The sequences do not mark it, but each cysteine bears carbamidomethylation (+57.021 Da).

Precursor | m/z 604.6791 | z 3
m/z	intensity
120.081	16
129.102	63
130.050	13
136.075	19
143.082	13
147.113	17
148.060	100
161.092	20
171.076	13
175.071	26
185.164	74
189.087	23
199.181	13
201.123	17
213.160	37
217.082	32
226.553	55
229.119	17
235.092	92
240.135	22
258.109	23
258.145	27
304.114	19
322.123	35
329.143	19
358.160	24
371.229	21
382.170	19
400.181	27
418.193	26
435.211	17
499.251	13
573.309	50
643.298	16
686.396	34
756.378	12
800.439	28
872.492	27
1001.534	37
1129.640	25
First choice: IVVEEIKESVLGQNVR
Match probability: 0.90
Theoretical neutral mass: 1811.0153 Da
Matched intensity: 30%
Bonds covered: 6 of 15
Protein's organism: Fervidobacterium pennivorans
Observed mass: 1811.015 Da
Order not shown by the fragments: I1-V2, V3-I6, S9-V10, G12-R16
Peak identities:
y(5)	573.309
y(6)	686.396
y(8)	872.492
y(9)	1001.534
y(10)	1129.640
y(14) 2+	800.439
b(2)	213.160
a(2)	185.164
internal VEE	358.160
internal EIK	371.229

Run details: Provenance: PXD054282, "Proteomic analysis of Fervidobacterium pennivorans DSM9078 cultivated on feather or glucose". The sample was taken from Fervidobacterium pennivorans DSM 9078. Conditions of this sample: strain: DSM 9078; genome: CP003260. The protease used was trypsin. The data come from Orbitrap Exploris 480.